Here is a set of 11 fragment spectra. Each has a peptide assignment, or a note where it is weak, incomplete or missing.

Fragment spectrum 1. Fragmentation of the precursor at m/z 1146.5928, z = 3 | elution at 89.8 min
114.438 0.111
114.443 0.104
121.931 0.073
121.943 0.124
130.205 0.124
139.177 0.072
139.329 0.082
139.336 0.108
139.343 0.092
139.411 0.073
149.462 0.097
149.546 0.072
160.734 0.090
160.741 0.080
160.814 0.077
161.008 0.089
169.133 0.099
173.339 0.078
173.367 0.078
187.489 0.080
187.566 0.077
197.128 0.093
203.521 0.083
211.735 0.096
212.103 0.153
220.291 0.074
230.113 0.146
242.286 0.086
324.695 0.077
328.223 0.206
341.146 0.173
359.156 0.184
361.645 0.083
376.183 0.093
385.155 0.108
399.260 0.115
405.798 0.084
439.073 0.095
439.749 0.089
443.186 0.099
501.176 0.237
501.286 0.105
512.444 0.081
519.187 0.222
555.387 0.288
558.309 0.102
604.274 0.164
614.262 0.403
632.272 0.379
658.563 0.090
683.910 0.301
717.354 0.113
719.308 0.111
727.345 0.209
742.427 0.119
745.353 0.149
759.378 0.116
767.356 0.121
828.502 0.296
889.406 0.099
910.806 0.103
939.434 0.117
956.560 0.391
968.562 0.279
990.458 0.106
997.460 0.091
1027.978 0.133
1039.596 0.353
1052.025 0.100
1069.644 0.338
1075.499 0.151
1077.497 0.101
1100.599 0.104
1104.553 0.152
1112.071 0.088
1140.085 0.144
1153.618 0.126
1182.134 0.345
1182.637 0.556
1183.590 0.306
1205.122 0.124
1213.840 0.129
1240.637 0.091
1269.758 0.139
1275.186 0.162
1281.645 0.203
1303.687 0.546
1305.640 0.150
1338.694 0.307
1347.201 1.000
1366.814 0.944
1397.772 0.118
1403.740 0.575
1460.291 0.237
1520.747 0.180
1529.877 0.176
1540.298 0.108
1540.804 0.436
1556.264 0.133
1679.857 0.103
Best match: unidentified

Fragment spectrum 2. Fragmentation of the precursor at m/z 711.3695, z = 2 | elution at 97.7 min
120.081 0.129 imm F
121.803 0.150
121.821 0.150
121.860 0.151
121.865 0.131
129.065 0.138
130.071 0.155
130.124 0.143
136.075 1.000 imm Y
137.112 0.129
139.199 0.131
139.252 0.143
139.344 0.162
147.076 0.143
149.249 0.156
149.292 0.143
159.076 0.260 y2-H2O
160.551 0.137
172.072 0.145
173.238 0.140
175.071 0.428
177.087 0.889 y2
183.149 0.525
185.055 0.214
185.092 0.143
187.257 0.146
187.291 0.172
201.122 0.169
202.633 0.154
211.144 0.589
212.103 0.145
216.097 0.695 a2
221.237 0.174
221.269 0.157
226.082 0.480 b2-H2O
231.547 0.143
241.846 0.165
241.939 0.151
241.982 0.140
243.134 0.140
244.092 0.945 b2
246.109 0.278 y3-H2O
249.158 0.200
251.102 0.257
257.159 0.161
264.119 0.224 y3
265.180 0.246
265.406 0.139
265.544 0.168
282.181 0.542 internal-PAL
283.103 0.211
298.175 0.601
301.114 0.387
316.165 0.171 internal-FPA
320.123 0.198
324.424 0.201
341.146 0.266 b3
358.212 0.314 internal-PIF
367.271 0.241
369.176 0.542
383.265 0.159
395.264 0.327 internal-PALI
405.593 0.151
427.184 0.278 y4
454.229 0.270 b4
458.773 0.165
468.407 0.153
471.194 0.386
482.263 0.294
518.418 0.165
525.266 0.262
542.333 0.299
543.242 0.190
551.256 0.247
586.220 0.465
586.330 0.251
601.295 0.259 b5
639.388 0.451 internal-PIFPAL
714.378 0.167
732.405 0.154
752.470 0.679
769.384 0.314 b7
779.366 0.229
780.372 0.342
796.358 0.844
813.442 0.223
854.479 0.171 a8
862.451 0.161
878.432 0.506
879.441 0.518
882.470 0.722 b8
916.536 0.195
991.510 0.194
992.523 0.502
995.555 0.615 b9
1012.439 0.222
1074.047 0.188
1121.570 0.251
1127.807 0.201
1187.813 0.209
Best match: NEPIFPALIYSSA
Certainty: 0.99
Not ruled out: n/a
Theoretical neutral mass: 1420.7238 Da; Explained intensity: 34%

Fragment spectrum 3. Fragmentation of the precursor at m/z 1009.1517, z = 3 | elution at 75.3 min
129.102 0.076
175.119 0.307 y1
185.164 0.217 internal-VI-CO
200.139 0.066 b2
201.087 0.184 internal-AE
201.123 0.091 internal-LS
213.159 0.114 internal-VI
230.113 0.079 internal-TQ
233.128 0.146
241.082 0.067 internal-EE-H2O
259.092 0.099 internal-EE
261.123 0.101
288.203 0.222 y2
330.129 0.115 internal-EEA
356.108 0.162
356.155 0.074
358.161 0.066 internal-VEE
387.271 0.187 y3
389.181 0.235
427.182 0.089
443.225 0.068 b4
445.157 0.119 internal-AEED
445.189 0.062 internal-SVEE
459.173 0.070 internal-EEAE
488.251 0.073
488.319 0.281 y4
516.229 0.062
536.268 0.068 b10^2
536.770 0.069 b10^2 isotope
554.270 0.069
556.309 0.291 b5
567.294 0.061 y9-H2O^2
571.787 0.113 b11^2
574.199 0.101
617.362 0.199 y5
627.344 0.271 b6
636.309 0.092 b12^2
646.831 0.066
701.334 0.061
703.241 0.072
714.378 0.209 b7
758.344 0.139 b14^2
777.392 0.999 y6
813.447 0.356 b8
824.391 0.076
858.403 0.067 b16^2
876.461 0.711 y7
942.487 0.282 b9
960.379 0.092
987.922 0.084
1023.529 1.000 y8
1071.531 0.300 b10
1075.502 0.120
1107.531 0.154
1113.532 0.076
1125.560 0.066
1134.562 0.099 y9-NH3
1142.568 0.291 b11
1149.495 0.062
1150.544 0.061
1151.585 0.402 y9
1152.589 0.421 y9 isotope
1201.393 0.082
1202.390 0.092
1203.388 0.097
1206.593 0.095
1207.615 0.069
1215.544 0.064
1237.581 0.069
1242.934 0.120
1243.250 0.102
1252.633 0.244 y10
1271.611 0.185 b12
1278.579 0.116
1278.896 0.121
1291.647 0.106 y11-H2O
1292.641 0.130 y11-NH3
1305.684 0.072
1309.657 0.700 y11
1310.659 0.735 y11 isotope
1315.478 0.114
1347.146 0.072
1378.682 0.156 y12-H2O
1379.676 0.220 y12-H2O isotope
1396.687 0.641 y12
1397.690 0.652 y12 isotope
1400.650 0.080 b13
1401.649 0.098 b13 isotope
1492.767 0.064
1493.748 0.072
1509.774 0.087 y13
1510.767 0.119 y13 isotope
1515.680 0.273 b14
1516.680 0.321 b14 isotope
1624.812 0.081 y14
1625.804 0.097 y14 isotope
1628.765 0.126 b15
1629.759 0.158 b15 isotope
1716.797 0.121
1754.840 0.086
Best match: KAENIASVEEAEEDLSGTQFVC[+57.0215]ETVIR as its M+1 isotope
Certainty: 0.90
Not ruled out: n/a
Theoretical neutral mass: 3023.4394 Da; Explained intensity: 79%

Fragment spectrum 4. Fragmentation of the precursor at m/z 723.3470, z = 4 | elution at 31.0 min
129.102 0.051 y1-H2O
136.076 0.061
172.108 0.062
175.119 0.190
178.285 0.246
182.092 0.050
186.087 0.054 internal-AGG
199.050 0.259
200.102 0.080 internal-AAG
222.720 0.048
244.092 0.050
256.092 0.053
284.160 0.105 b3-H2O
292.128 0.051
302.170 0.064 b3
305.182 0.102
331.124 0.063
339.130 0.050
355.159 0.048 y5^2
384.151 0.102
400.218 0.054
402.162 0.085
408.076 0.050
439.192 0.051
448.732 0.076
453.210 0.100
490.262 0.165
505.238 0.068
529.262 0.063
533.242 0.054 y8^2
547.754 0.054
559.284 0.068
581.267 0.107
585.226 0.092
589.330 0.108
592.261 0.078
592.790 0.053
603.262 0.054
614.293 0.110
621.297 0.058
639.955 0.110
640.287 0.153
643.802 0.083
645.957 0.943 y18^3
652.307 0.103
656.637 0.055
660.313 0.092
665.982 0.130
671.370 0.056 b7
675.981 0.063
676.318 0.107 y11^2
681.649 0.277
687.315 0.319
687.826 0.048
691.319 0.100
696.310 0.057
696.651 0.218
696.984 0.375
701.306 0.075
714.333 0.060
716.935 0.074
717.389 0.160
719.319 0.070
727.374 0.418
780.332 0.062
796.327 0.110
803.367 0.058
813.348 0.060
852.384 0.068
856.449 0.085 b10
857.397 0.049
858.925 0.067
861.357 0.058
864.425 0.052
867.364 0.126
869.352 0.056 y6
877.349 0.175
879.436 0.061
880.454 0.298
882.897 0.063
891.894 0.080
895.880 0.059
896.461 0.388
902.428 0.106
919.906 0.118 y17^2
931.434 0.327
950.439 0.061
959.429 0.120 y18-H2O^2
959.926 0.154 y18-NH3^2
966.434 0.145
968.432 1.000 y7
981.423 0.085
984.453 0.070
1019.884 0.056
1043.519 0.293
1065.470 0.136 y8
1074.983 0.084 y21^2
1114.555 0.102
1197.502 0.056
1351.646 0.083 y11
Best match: TSIVQAAAGGVPGGGSNN[+0.9840]GKTPVC[+57.0215]HQC[+57.0215]HK
Certainty: 0.75
Not ruled out: TSIVQAAAGGVPGGGSN[+0.9840]NGKTPVC[+57.0215]HQC[+57.0215]HK (confidence 0.10)

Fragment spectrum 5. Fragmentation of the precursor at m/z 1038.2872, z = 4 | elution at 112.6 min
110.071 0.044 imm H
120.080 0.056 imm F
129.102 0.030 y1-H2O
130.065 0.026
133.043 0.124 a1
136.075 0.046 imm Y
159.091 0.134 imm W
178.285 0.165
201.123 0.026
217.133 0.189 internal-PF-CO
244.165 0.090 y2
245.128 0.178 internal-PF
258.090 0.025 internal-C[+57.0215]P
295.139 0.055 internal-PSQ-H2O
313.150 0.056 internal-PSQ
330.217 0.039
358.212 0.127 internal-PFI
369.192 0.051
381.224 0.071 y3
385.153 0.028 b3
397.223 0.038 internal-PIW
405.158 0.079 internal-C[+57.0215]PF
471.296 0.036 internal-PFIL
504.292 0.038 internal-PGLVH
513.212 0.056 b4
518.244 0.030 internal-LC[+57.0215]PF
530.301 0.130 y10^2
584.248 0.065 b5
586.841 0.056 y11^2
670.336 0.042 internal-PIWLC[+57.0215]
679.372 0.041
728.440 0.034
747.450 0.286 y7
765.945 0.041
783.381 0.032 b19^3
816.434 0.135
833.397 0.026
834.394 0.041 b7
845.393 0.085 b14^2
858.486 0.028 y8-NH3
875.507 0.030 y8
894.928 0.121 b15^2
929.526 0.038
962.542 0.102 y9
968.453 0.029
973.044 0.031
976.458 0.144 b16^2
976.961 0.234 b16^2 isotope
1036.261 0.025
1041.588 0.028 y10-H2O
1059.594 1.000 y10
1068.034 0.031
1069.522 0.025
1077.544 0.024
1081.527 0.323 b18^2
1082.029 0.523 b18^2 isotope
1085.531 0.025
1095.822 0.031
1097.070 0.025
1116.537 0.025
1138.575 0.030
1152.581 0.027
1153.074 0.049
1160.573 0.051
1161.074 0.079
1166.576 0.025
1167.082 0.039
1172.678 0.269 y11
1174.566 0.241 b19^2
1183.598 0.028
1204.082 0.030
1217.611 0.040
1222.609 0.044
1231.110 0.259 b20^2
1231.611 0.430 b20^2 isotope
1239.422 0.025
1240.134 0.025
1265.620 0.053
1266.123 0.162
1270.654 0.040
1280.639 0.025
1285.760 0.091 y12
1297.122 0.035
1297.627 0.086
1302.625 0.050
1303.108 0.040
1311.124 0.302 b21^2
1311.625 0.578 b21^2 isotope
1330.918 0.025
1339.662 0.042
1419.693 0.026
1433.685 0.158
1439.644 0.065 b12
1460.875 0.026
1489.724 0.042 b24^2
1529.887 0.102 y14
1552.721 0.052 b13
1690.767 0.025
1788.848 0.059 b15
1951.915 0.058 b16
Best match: C[+57.0215]LQ[-17.0265]QALHTFQNDIHVYPIWLC[+57.0215]PFILPSQPGLVHPK
Certainty: 0.60
Not ruled out: C[+57.0215]LQQ[-17.0265]ALHTFQNDIHVYPIWLC[+57.0215]PFILPSQPGLVHPK (confidence 0.15); anything else (confidence 0.25)

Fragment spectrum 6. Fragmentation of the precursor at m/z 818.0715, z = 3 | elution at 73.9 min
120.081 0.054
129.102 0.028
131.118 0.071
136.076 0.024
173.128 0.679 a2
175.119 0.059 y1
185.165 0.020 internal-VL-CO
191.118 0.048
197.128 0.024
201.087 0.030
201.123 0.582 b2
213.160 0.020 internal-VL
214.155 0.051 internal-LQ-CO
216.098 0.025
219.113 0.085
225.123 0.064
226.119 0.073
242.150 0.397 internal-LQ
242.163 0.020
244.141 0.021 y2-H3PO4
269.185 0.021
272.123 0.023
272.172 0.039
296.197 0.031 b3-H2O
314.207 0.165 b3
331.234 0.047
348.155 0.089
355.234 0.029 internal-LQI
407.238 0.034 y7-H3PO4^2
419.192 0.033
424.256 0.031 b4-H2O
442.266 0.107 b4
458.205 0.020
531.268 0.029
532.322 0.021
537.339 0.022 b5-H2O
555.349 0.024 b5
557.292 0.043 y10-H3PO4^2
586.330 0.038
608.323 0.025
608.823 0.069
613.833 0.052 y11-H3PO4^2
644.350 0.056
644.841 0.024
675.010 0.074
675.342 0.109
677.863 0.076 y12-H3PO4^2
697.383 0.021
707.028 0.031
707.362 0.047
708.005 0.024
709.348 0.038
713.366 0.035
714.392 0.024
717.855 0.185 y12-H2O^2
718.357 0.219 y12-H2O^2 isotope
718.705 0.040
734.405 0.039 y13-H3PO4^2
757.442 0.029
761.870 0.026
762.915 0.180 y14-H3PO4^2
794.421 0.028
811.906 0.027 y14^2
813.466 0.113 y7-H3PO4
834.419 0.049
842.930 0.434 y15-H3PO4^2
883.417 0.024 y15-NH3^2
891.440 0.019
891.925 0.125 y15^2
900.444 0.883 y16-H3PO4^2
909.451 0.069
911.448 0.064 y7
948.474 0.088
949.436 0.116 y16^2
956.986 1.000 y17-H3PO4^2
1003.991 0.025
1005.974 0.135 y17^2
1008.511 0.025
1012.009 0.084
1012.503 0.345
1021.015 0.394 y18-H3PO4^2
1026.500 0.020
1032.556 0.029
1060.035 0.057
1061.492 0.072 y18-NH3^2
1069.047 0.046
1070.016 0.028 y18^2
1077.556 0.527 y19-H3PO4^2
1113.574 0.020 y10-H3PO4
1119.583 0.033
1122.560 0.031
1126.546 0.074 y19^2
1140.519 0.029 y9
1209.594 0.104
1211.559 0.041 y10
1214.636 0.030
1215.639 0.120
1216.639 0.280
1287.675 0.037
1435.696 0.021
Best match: TVLQIDC[+57.0215]GLQLANDSVNRLS[+79.9663]R
Certainty: 0.80
Not ruled out: TVLQIDC[+57.0215]GLQLANDS[+79.9663]VNRLSR (confidence 0.20)

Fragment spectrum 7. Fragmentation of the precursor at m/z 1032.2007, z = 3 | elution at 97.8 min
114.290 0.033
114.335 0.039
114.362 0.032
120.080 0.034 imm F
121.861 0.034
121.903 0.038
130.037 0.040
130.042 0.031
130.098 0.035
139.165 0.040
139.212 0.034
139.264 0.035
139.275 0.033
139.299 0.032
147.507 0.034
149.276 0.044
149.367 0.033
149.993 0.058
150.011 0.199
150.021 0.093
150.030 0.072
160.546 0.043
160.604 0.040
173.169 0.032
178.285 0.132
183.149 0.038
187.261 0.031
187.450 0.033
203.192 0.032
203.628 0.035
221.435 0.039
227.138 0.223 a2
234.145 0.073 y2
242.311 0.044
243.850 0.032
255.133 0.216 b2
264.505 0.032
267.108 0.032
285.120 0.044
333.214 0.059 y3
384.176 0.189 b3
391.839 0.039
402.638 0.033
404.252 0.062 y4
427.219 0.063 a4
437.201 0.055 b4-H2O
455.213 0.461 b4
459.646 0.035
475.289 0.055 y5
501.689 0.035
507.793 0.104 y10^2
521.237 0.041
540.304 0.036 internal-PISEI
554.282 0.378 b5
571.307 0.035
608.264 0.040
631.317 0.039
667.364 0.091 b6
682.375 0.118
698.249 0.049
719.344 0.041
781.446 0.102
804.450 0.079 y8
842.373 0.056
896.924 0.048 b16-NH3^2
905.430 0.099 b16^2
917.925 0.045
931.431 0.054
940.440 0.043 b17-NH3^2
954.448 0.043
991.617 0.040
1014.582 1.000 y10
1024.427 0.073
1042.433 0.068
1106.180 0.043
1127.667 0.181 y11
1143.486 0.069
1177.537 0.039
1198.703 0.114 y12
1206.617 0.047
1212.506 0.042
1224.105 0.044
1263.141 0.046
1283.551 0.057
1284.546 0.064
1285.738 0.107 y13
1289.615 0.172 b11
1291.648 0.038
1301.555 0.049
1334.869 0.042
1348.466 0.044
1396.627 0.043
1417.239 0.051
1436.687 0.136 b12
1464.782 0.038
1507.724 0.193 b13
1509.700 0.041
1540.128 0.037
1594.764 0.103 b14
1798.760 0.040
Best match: [+26.0157]-EVEAVIPDHC[+57.0215]IFASNTSALPISEIAAVSK
Certainty: 0.90
Not ruled out: n/a
Theoretical neutral mass: 3093.5693 Da; Explained intensity: 56%

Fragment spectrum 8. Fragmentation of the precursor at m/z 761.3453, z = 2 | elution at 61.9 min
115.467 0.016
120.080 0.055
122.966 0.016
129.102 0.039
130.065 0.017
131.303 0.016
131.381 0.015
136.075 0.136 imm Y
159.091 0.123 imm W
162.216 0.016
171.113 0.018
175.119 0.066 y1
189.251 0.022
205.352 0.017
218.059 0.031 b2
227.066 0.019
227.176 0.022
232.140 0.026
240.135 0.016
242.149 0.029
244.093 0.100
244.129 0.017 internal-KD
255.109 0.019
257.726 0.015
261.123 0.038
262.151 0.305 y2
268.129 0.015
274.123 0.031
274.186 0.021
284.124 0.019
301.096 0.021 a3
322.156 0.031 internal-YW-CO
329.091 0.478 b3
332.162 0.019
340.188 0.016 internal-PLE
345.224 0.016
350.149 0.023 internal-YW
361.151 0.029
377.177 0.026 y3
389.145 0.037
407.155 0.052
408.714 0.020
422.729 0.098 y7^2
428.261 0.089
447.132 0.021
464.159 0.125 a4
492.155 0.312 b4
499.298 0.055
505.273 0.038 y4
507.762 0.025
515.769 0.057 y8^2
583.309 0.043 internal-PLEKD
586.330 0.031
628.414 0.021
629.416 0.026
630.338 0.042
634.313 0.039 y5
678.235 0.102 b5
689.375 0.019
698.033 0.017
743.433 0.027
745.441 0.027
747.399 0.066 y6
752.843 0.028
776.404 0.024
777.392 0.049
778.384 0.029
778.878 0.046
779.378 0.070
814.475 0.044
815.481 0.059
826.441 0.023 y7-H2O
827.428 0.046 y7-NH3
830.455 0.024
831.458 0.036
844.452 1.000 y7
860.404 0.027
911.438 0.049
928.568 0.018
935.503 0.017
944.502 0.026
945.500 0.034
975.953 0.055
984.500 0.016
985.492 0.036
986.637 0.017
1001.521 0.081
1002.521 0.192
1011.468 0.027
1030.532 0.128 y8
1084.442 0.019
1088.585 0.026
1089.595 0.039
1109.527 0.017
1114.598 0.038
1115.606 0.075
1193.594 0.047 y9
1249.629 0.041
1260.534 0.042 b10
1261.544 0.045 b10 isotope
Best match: C[+57.0215]GQ[-17.0265]YWPLEKDSR
Certainty: 0.90
Not ruled out: n/a
Theoretical neutral mass: 1520.6718 Da; Explained intensity: 59%

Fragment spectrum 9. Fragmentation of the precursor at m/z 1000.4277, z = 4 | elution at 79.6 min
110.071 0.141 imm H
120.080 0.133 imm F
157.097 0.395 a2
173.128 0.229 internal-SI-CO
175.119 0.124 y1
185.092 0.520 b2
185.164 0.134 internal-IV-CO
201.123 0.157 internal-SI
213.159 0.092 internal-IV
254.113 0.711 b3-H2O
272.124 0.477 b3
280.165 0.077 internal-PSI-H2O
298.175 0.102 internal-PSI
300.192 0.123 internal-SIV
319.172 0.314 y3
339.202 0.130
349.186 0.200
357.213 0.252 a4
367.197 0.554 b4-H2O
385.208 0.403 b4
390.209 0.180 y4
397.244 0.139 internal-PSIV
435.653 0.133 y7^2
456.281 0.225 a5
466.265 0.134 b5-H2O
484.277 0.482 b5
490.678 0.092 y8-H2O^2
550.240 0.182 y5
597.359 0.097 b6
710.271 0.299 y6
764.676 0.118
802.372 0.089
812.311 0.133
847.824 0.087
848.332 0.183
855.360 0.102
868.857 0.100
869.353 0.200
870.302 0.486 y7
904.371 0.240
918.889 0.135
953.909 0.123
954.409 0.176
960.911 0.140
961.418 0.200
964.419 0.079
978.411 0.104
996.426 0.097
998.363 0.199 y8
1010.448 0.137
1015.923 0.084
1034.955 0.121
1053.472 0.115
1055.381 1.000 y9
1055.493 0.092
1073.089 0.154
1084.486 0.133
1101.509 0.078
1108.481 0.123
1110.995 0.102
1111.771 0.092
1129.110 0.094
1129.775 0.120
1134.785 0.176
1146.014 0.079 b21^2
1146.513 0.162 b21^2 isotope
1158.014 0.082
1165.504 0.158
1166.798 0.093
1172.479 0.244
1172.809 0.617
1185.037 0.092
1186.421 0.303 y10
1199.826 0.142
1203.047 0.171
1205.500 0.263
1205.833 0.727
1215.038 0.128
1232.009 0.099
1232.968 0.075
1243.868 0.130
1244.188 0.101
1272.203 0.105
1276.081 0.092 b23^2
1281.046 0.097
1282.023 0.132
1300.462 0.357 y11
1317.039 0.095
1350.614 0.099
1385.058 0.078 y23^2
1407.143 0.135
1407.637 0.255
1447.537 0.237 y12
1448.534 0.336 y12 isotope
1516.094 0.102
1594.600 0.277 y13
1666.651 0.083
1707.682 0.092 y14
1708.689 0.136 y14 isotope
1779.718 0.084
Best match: SPSIVLADADMEHAVEQC[+57.0215]HEALFFNMGQC[+57.0215]C[+57.0215]C[+57.0215]AGSR as its M+1 isotope
Certainty: 0.85
Not ruled out: anything else (confidence 0.15)
Theoretical neutral mass: 3996.6780 Da; Explained intensity: 56%

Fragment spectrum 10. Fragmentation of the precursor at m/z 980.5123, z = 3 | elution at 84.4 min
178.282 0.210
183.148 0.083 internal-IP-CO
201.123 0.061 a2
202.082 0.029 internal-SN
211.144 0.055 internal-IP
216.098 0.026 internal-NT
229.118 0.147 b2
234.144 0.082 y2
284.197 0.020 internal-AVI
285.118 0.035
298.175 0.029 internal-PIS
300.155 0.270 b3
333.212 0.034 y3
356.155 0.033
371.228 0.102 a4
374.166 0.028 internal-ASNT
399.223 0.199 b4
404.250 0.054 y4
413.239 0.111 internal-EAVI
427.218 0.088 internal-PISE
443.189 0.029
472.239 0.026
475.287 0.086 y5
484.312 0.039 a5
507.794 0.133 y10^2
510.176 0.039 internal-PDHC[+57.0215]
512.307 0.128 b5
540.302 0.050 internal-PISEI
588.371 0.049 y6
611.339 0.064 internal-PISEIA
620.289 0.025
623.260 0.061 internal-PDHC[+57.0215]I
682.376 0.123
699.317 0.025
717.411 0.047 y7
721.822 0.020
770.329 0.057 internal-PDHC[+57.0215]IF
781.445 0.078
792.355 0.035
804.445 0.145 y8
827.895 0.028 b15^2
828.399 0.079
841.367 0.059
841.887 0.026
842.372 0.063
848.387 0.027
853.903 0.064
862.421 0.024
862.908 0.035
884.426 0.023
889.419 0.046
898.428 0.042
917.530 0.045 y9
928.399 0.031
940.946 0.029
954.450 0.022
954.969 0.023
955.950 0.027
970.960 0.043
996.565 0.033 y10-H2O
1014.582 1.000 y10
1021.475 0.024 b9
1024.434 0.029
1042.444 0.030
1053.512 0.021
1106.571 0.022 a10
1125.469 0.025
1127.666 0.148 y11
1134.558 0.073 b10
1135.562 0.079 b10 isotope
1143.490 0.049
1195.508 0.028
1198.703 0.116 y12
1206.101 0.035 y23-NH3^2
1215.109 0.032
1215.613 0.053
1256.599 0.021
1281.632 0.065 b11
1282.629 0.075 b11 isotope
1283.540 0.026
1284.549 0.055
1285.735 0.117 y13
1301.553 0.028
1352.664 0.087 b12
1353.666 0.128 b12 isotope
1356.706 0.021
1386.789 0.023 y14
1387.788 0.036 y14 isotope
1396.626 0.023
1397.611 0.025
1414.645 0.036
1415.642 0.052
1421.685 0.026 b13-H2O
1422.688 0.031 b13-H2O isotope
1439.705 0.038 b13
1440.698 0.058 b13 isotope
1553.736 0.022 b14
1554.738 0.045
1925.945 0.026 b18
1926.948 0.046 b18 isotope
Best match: VEAVIPDHC[+57.0215]IFASNTSALPISEIAAVSK
Certainty: 0.99
Not ruled out: n/a
Theoretical neutral mass: 2938.5110 Da; Explained intensity: 71%

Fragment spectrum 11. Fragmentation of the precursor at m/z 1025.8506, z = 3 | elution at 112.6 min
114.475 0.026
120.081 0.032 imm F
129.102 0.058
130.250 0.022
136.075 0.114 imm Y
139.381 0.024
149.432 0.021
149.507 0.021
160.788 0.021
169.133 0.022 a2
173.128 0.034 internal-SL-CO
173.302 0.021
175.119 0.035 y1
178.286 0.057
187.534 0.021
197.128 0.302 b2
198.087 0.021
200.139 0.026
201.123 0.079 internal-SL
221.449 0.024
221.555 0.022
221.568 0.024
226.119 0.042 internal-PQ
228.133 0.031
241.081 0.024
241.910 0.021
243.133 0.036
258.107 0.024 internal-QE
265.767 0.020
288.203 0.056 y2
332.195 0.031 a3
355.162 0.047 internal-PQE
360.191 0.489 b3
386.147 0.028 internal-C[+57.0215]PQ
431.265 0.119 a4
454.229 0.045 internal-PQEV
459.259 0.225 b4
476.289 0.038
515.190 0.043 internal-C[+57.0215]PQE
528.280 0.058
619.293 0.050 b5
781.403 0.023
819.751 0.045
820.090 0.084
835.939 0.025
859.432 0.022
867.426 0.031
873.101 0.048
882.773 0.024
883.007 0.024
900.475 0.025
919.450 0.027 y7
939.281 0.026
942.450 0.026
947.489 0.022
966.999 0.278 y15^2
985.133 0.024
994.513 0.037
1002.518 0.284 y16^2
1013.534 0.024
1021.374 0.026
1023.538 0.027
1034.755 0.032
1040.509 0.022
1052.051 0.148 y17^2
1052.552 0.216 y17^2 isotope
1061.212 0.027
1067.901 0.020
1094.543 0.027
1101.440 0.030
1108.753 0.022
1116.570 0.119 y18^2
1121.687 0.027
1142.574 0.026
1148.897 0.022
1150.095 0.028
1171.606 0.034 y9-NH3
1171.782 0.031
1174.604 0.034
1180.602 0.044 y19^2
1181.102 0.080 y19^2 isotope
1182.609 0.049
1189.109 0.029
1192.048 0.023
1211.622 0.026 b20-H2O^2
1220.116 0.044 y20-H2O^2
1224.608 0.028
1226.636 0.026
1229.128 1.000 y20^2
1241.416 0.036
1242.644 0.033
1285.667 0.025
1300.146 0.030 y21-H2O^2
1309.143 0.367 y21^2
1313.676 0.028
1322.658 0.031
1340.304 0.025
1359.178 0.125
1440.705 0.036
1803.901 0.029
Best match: [+26.0157]-LGYVC[+57.0215]PQEVAPMLQQFIRPWC[+57.0215]TSLR
Certainty: 0.90
Not ruled out: n/a
Theoretical neutral mass: 3074.5293 Da; Explained intensity: 69%

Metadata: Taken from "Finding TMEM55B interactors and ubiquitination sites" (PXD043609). The sample originates from Homo sapiens. Sample conditions: strain: U2OS; material: cells; genotype: overexpression of TMEM55B-GFP; extract: GFP immunoprecipitation, gel bands. Protein digestion was performed with trypsin. For these measurements the instrument was Orbitrap Fusion Lumos and fragmentation was done by HCD.